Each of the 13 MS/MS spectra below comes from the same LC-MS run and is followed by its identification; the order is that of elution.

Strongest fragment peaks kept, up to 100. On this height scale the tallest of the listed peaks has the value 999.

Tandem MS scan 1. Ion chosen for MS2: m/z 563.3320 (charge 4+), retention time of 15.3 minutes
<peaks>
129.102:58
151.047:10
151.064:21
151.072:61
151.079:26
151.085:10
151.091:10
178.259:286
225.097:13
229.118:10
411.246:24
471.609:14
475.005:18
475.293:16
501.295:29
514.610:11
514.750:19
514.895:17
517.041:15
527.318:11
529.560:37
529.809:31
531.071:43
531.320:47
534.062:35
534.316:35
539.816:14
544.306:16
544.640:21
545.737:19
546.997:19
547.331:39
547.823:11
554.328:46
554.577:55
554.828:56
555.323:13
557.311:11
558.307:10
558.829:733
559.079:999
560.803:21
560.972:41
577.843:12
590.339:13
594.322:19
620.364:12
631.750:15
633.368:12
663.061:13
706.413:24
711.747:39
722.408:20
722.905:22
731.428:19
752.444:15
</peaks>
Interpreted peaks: 731.428 y6+, 527.318 y9++, 577.843 y10++, 706.413 y12++, 546.997 y14+++, 531.071 y18++++, 711.747 b18+++, 229.118 y2-H2O+, 594.322 b5-H2O+, 411.246 b7-H2O++, 475.293 b8-H2O++, 539.816 b9-H2O++, 590.339 b10-H2O++, 558.829 parent-H2O++++, 559.079 parent-NH3++++, 531.320 y18++++ 13C
ID: EPKKEVKKETPPKEVKKEV
How sure: 0.90
Explained intensity: 63% | From protein: Microtubule-associated protein 1B (MAP1B, P46821) | Protein's organism: Homo sapiens

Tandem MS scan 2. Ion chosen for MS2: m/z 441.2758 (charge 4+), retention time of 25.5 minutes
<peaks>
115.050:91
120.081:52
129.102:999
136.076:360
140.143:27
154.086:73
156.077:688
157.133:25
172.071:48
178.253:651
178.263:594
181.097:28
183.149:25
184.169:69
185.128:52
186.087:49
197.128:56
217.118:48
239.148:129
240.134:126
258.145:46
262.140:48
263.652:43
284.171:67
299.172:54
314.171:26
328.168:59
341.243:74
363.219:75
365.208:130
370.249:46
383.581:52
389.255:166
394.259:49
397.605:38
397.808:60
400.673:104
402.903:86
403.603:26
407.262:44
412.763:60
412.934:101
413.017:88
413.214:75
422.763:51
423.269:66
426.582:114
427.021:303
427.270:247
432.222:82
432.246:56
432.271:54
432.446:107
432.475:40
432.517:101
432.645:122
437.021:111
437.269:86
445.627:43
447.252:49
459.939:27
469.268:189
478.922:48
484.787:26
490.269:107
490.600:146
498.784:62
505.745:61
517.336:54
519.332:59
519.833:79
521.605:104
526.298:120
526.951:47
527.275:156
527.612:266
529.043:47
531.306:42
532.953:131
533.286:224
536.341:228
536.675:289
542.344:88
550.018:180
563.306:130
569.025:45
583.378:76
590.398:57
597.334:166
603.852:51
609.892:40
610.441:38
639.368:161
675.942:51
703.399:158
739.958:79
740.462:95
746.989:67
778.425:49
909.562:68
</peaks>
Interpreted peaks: 156.077 y1+, 284.171 y2+, 413.214 y3+, 526.298 y4+, 263.652 y4++, 597.334 y5+, 299.172 y5++, 363.219 y6++, 427.270 y7++, 445.627 y11+++, 550.018 y14+++, 412.763 y14++++, 569.025 y15+++, 427.021 y15++++, 115.050 b2+, 172.071 b3+, 909.562 b9+, 519.332 b10++, 583.378 b11++, 389.255 b11+++, 412.934 b12+++, 739.958 b14++, 536.341 b15+++, 609.892 b12-H2O++, 437.021 parent-NH3++++, 314.171 int(ALE), 413.017 y14++++ 13C, 437.269 parent-NH3++++ 13C, 536.675 b15+++ 13C, 740.462 b14++ 13C
ID: GGGQKVRLLKKALEKH
How sure: 0.99
Explained intensity: 33% | From protein: Procollagen-lysine,2-oxoglutarate 5-dioxygenase 1 (PLOD1, Q02809) | Protein's organism: Homo sapiens

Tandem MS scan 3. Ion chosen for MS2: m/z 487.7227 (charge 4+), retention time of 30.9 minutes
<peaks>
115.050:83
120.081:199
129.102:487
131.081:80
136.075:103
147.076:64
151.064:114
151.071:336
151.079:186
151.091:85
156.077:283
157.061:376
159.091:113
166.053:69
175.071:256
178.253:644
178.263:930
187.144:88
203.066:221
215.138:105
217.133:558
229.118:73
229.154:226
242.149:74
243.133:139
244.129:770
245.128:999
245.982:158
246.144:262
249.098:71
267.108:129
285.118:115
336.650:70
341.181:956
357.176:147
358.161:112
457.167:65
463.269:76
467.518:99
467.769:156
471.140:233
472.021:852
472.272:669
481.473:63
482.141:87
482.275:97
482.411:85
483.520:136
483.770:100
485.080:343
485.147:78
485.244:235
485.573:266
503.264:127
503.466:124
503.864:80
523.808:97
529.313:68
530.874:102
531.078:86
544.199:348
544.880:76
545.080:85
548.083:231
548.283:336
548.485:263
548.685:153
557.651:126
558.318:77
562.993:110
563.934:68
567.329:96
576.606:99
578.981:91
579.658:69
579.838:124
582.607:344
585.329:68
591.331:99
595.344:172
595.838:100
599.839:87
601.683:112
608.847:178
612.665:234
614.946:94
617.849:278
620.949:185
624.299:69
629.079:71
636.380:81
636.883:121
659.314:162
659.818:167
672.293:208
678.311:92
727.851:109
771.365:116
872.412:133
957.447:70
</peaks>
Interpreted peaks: 156.077 y1+, 285.118 y2+, 457.167 y4+, 544.199 y5+, 672.293 y6+, 336.650 y6++, 771.365 y7+, 872.412 y8+, 659.314 y13++, 727.851 y14++, 582.607 y17+++, 620.949 y18+++, 203.066 b2+, 267.108 y2-H2O+, 175.071 a2+, 120.081 F immonium, 659.818 y13++ 13C
ID: SDGSFHASSSLTVKSGDEH
How sure: 0.99
Explained intensity: 16% | From protein: IgG receptor FcRn large subunit p51 (FCGRT, P55899) | Protein's organism: Homo sapiens

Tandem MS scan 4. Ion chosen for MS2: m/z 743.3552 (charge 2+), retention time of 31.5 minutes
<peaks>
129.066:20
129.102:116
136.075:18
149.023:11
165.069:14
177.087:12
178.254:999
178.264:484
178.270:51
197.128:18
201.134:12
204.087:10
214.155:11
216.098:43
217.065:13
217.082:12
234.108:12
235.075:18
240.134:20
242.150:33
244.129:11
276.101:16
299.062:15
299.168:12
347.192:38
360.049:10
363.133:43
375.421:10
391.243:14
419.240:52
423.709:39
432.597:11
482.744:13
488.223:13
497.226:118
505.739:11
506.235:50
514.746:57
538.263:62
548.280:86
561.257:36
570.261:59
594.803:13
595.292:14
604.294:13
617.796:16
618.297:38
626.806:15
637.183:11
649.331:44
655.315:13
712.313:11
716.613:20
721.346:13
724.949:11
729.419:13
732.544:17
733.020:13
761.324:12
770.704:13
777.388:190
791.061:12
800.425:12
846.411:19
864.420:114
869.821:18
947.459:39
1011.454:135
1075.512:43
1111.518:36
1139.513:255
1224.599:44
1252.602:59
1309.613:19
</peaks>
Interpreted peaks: 177.087 y2+, 234.108 y3+, 347.192 y4+, 419.240 b3+, 548.280 b4+, 649.331 b5+, 777.388 b6+, 864.420 b7+, 1011.454 b8+, 506.235 b8++, 1139.513 b9+, 570.261 b9++, 1252.602 b10+, 626.806 b10++, 1309.613 b11+, 655.315 b11++, 216.098 y3-H2O+, 846.411 b7-H2O+, 423.709 b7-H2O++, 947.459 b8-CH4SO+, 497.226 b8-H2O++, 1075.512 b9-CH4SO+, 561.257 b9-H2O++, 617.796 b10-H2O++, 391.243 a3+, 1111.518 a9+, 1224.599 a10+, 242.150 int(IGA), 299.168 int(QIG), 363.133 int(QSM[+15.9949]), 136.075 Y immonium
ID: RYVETQSM[+15.9949]QIGAS
How sure: 0.99
Explained intensity: 43% | From protein: Reelin (RELN, P78509) | Protein's organism: Homo sapiens

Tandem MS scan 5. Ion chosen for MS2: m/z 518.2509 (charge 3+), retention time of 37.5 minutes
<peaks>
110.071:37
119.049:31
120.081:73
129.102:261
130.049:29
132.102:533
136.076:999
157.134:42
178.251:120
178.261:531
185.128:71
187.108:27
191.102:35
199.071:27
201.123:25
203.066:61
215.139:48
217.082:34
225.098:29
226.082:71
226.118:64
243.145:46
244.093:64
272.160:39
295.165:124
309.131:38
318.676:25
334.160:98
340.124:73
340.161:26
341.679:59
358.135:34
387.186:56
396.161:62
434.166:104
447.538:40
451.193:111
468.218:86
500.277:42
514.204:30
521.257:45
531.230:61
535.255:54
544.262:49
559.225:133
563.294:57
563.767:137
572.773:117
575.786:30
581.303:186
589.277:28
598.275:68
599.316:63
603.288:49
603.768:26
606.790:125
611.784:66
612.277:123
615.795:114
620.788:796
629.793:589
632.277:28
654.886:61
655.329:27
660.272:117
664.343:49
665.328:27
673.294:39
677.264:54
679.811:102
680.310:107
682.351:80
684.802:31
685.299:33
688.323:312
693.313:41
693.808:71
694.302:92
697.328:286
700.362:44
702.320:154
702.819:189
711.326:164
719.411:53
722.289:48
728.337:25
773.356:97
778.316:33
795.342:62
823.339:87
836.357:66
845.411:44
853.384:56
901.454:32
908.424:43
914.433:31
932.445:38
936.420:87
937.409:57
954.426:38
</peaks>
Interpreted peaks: 132.102 y1+, 295.165 y2+, 603.288 y5+, 853.384 y7+, 954.426 y8+, 655.329 y11++, 244.093 b2+, 358.135 b3+, 599.316 b5+, 700.362 b6+, 544.262 b9++, 572.773 b10++, 629.793 b11++, 711.326 b12++, 673.294 y6-NH3+, 836.357 y7-NH3+, 936.420 y8-H2O+, 937.409 y8-NH3+, 226.082 b2-H2O+, 340.124 b3-H2O+, 468.218 b4-H2O+, 581.303 b5-H2O+, 682.351 b6-H2O+, 341.679 b6-H2O++, 845.411 b7-H2O+, 932.445 b8-H2O+, 535.255 b9-H2O++, 563.767 b10-H2O++, 620.788 b11-H2O++, 702.320 b12-H2O++, 215.139 int(LT), 225.098 int(SH), 243.145 int(NK), 309.131 int(HGN), 396.161 int(SHGN), 110.071 H immonium, 136.076 Y immonium, 702.819 b12-H2O++ 13C
ID: ENNKLTYSHGNYL
How sure: 0.99
Explained intensity: 53% | From protein: Vesicle-associated membrane protein 7 (VAMP7, P51809) | Protein's organism: Homo sapiens

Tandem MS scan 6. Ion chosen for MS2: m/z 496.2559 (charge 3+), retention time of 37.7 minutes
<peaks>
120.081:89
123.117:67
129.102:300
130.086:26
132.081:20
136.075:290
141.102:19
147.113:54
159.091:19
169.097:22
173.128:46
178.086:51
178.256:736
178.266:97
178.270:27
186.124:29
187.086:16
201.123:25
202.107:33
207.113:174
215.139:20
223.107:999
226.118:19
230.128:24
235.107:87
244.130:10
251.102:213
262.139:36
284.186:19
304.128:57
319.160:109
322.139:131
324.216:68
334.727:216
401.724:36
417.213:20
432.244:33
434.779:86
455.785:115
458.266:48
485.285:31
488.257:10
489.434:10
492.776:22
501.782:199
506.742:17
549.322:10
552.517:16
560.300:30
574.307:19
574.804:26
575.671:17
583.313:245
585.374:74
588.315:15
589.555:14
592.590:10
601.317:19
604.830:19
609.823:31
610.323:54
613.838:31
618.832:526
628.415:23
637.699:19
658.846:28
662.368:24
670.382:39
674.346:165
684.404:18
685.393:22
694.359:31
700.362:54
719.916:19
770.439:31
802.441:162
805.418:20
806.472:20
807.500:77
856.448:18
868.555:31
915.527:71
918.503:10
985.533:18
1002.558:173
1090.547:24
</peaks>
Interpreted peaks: 147.113 y1+, 262.139 y2+, 319.160 y3+, 432.244 y4+, 560.300 y5+, 674.346 y6+, 802.441 y7+, 401.724 y7++, 915.527 y8+, 458.266 y8++, 1002.558 y9+, 501.782 y9++, 583.313 y10++, 618.832 y11++, 700.362 y12++, 251.102 b2+, 322.139 b3+, 129.102 y1-H2O+, 130.086 y1-NH3+, 244.130 y2-H2O+, 985.533 y9-NH3+, 492.776 y9-H2O++, 574.307 y10-H2O++, 574.804 y10-NH3++, 609.823 y11-H2O++, 610.323 y11-NH3++, 304.128 b3-H2O+, 223.107 a2+, 173.128 int(SL-CO), 201.123 int(SL), 207.113 int(YA-CO), 235.107 int(YA), 136.075 Y immonium
ID: SYAYSLKNQIGDK
How sure: 0.99
Explained intensity: 64% | From protein: Endoplasmic reticulum chaperone BiP (HSPA5, P11021) | Protein's organism: Homo sapiens

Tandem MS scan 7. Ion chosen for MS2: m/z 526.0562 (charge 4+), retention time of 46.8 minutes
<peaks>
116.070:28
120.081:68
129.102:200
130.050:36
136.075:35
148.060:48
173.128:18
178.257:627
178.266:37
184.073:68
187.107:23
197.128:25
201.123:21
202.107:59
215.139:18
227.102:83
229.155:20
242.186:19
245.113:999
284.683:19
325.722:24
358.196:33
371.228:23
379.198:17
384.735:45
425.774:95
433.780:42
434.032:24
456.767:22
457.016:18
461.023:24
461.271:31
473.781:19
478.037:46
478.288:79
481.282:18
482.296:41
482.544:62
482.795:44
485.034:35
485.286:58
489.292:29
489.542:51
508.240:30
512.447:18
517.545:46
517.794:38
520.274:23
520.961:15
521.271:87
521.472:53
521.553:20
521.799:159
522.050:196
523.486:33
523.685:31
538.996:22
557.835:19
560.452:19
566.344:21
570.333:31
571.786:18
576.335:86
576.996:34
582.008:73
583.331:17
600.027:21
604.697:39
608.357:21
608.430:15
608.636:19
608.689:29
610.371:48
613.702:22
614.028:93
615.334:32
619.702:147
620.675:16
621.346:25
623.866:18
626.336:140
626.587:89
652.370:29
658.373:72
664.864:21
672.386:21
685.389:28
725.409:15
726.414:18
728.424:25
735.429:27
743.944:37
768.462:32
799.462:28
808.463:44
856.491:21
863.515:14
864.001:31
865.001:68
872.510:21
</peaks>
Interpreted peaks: 148.060 y1+, 245.113 y2+, 358.196 y3+, 615.334 y5+, 728.424 y6+, 620.675 y15+++, 658.373 y16+++, 242.186 b2+, 371.228 b3+, 566.344 b9++, 743.944 b12++, 538.996 b13+++, 872.510 b14++, 582.008 b14+++, 619.702 b15+++, 130.050 y1-H2O+, 227.102 y2-H2O+, 557.835 b9-NH3++, 735.429 b12-NH3++, 863.515 b14-H2O++, 864.001 b14-NH3++, 521.553 parent-H2O++++, 521.799 parent-NH3++++, 136.075 Y immonium, 522.050 parent-NH3++++ 13C
ID: KLERLYLSKNQLKELPE
How sure: 0.99
Explained intensity: 38% | From protein: Decorin (DCN, P07585) | Protein's organism: Homo sapiens

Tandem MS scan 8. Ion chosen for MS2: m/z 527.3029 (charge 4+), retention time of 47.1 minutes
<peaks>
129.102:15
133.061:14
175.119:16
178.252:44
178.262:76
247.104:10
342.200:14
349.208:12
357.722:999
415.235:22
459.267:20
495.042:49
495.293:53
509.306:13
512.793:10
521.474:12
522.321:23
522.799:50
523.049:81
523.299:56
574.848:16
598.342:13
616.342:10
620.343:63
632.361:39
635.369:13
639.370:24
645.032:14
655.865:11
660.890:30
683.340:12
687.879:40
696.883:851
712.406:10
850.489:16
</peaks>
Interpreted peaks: 175.119 y1+, 459.267 y4+, 357.722 y6++, 415.235 y7++, 620.343 y11++, 655.865 y12++, 712.406 y13++, 495.042 y17++++, 342.200 b5++, 574.848 b10++, 639.370 b11++, 696.883 b12++, 598.342 y5-NH3+, 349.208 y6-NH3++, 850.489 b7-NH3+, 687.879 b12-H2O++, 522.799 parent-H2O++++, 523.049 parent-NH3++++, 495.293 y17++++ 13C, 523.299 parent-NH3++++ 13C
ID: ELRQRLAPLAEDVRGNLR
How sure: 0.90
Explained intensity: 88% | From protein: Apolipoprotein A-IV (APOA4, P06727) | Protein's organism: Homo sapiens

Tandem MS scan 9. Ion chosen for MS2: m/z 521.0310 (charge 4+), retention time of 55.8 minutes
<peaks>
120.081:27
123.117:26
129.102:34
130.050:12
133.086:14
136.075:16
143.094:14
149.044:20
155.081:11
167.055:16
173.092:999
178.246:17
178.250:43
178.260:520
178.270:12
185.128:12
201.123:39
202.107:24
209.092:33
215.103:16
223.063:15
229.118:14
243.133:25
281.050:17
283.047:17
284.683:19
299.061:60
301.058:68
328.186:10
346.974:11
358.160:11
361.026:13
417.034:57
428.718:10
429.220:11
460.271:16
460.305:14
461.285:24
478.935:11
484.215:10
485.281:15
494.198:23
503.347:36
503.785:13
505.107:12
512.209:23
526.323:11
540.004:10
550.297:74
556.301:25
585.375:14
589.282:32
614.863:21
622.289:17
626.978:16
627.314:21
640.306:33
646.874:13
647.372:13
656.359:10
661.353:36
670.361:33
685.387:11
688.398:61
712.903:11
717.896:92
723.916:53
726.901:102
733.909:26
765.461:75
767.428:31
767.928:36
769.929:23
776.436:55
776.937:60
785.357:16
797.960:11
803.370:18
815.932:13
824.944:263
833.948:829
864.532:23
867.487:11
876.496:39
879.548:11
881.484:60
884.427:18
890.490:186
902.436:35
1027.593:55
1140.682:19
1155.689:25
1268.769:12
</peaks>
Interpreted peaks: 173.092 y2+, 512.209 b5+, 640.306 b6+, 803.370 b7+, 902.436 b8+, 670.361 b12++, 726.901 b13++, 776.436 b14++, 833.948 b15++, 556.301 b15+++, 890.490 b16++, 155.081 y2-H2O+, 776.937 y14-NH3++, 494.198 b5-H2O+, 622.289 b6-H2O+, 785.357 b7-H2O+, 884.427 b8-H2O+, 661.353 b12-H2O++, 717.896 b13-H2O++, 767.428 b14-H2O++, 767.928 b14-NH3++, 824.944 b15-H2O++, 881.484 b16-H2O++, 484.215 a5+, 185.128 int(AI), 201.123 int(DL-CO), 215.103 int(VD), 229.118 int(DL), 243.133 int(LE), 328.186 int(LVD), 358.160 int(DLE), 136.075 Y immonium
ID: EASSHKYVPRAILVDLEPG
How sure: 0.99
Explained intensity: 62% | From protein: Tubulin beta-3 chain (TUBB3, Q13509) | Protein's organism: Homo sapiens

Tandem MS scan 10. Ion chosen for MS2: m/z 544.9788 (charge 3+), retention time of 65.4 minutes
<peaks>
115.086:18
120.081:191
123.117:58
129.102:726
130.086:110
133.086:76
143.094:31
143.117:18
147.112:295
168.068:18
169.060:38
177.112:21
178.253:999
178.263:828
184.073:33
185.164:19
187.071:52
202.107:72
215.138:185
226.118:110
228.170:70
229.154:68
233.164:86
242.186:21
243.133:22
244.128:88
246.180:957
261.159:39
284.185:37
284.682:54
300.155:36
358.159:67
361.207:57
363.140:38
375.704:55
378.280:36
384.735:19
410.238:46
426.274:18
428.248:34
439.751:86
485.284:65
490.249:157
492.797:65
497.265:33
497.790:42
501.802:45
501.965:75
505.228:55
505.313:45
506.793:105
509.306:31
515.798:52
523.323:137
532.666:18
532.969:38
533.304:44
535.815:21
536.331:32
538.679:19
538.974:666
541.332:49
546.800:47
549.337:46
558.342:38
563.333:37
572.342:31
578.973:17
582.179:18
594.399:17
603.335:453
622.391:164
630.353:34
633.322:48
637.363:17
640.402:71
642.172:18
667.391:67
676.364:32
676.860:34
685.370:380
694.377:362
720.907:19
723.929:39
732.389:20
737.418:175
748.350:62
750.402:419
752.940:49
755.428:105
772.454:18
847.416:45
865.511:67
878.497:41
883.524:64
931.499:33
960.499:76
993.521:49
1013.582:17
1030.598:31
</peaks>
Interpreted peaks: 147.112 y1+, 246.180 y2+, 361.207 y3+, 490.249 y4+, 603.335 y5+, 750.402 y6+, 375.704 y6++, 878.497 y7+, 439.751 y7++, 993.521 y8+, 497.265 y8++, 546.800 y9++, 667.391 y11++, 723.929 y12++, 501.965 y13+++, 187.071 b2+, 300.155 b3+, 428.248 b4+, 541.332 b5+, 640.402 b6+, 755.428 b7+, 883.524 b8+, 1030.598 b9+, 515.798 b9++, 572.342 b10++, 694.377 b12++, 129.102 y1-H2O+, 130.086 y1-NH3+, 228.170 y2-H2O+, 229.154 y2-NH3+, 732.389 y6-H2O+, 169.060 b2-H2O+, 410.238 b4-H2O+, 523.323 b5-H2O+, 622.391 b6-H2O+, 737.418 b7-H2O+, 865.511 b8-H2O+, 506.793 b9-H2O++, 563.333 b10-H2O++, 685.370 b12-H2O++, 538.974 parent-H2O+++, 215.138 int(LE-CO), 233.164 int(FL-CO), 242.186 int(LK), 243.133 int(LE), 244.128 int(DK), 261.159 int(FL), 358.159 int(LED), 505.228 int(FLED), 120.081 F immonium
ID: EGLKLVDKFLEDVK
How sure: 0.99
Explained intensity: 67% | From protein: Alpha-1-antitrypsin (SERPINA1, P01009) | Protein's organism: Homo sapiens

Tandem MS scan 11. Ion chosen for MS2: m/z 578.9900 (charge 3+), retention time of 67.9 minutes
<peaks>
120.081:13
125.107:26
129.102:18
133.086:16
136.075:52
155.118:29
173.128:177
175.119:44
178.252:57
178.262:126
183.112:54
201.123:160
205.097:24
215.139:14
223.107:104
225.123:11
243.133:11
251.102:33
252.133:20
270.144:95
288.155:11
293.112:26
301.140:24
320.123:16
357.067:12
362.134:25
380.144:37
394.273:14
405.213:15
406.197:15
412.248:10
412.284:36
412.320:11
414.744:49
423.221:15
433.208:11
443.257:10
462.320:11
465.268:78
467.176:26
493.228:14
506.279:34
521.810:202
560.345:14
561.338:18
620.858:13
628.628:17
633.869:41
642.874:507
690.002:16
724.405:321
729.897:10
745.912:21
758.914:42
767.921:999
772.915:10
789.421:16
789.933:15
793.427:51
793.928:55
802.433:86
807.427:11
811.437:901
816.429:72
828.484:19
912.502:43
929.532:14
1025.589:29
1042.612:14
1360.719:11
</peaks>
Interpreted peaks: 175.119 y1+, 828.484 y6+, 414.744 y6++, 929.532 y7+, 465.268 y7++, 1042.612 y8+, 521.810 y8++, 642.874 y10++, 724.405 y11++, 767.921 y12++, 811.437 y13++, 201.123 b2+, 288.155 b3+, 912.502 y7-NH3+, 1025.589 y8-NH3+, 633.869 y10-H2O++, 758.914 y12-H2O++, 802.433 y13-H2O++, 183.112 b2-H2O+, 270.144 b3-H2O+, 433.208 b4-H2O+, 173.128 a2+, 215.139 int(IT), 223.107 int(SY-CO), 225.123 int(EI-H2O), 243.133 int(EI), 251.102 int(SY), 293.112 int(YE), 362.134 int(SYE-H2O), 380.144 int(SYE), 406.197 int(YEI), 467.176 int(SSYE), 493.228 int(SYEI), 136.075 Y immonium
ID: LSSYEIITPWRLTR
How sure: 0.99
Explained intensity: 83% | From protein: Disintegrin and metalloproteinase domain-containing protein 9 (ADAM9, Q13443) | Protein's organism: Homo sapiens

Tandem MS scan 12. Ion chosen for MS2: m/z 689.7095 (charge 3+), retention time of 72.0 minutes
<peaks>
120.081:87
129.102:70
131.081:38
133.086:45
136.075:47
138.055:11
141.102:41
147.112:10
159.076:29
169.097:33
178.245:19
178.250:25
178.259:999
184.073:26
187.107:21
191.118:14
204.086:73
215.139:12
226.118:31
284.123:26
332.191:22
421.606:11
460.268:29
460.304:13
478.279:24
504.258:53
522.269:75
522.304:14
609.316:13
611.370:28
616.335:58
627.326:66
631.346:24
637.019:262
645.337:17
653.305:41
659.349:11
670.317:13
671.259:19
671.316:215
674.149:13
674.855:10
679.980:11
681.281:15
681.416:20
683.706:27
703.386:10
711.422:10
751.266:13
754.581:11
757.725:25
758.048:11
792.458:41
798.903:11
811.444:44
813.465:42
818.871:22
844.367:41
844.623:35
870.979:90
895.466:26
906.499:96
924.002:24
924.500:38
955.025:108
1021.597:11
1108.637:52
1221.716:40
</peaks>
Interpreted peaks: 147.112 y1+, 332.191 y3+, 792.458 y7+, 1021.597 y9+, 1108.637 y10+, 1221.716 y11+, 611.370 y11++, 711.422 y13++, 813.465 y15++, 870.979 y16++, 906.499 y17++, 955.025 y18++, 637.019 y18+++, 159.076 b2+, 129.102 y1-H2O+, 131.081 a2+, 683.706 parent-H2O+++, 284.123 int(PAD), 120.081 F immonium
ID: GTPADGFTVLSTKSLFLGQK
How sure: 0.99
Explained intensity: 31% | From protein: Core histone macro-H2A.1 (MACROH2A1, O75367) | Protein's organism: Homo sapiens

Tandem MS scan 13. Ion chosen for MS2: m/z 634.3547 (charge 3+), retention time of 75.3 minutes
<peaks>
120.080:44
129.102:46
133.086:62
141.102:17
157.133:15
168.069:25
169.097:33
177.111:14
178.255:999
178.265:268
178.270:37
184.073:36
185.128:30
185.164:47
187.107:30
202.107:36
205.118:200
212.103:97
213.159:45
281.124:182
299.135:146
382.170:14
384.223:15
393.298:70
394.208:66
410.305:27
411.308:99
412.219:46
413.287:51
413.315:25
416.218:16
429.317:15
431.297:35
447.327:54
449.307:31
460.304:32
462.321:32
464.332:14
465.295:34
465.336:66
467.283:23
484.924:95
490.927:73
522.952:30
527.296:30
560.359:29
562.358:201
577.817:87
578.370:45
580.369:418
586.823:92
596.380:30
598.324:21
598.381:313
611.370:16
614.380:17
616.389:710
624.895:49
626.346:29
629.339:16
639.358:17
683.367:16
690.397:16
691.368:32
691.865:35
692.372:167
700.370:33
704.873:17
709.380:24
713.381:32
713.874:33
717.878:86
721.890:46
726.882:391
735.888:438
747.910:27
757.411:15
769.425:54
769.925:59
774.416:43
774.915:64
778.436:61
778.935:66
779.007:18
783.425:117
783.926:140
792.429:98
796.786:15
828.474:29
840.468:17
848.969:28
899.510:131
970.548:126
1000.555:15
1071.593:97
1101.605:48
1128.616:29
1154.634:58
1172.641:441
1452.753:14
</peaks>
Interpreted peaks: 205.118 y2+, 169.097 b2+, 639.358 b6+, 899.510 b8+, 970.548 b9+, 1071.593 b10+, 1172.641 b11+, 586.823 b11++, 692.372 b13++, 735.888 b14++, 792.429 b15++, 848.969 b16++, 187.107 y2-H2O+, 527.296 b10-H2O++, 1154.634 b11-H2O+, 577.817 b11-H2O++, 626.346 b12-H2O++, 683.367 b13-H2O++, 1452.753 b14-H2O+, 726.882 b14-H2O++, 783.425 b15-H2O++, 141.102 a2+, 281.124 int(PSN-H2O), 299.135 int(PSN), 412.219 int(PSNL), 120.080 F immonium, 783.926 b15-H2O++ 13C
ID: APSNLRFLATTPNSLLVS
How sure: 0.99
Explained intensity: 37% | From protein: Fibronectin (FN1, P02751) | Protein's organism: Homo sapiens

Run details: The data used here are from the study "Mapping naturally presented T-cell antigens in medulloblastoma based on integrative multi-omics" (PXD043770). The sample is from Homo sapiens. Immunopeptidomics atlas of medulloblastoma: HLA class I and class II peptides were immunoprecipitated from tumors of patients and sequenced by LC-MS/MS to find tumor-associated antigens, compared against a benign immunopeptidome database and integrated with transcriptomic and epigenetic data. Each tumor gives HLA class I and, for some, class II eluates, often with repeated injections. Recorded for this sample: material: brain tumor tissue; clinical group: medulloblastoma; extract: HLA class II immunoprecipitation (Tü39 and L243). Measurement was carried out with no protease digestion. For these measurements the instrument was Orbitrap Fusion Lumos and fragmentation was done by HCD.